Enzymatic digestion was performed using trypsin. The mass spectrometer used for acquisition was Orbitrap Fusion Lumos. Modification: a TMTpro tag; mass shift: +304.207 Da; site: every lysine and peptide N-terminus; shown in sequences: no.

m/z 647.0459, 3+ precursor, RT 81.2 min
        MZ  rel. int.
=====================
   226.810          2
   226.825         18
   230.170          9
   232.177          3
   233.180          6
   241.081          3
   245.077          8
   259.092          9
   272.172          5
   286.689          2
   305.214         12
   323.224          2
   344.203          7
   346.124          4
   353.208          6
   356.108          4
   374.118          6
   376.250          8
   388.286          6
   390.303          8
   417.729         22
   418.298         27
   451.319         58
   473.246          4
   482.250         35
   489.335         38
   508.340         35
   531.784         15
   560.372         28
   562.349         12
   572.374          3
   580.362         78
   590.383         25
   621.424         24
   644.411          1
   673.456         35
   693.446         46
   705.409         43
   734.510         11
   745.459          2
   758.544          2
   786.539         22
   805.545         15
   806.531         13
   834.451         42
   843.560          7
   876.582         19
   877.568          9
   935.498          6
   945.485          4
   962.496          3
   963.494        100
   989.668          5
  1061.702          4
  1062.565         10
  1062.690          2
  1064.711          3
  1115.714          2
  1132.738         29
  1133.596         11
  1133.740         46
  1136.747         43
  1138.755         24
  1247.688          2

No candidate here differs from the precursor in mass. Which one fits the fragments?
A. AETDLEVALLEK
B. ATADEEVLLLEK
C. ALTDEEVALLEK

The peptide is ALTDEEVALLEK (C).

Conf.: 99%
Marked peaks:
- 963.494: b6
- 580.362: y2
- 451.319: y1
- 693.446: y3
- 705.409: b4
- 834.451: b5
- 489.335: b2
- 590.383: b3
- 806.531: y4
- 305.214: intact tag
- 562.349: y2-H2O
- 1133.596: b8
- 1062.565: b7
- 877.568: y5
- 259.092: int(EE)
- 376.250: b1
- 245.077: int(DE)
- 374.118: int(DEE)
- 935.498: a6
- 356.108: int(DEE-H2O)
- 945.485: b6-H2O
- 346.124: int(TDE)
- 572.374: b3-H2O
- 241.081: int(EE-H2O)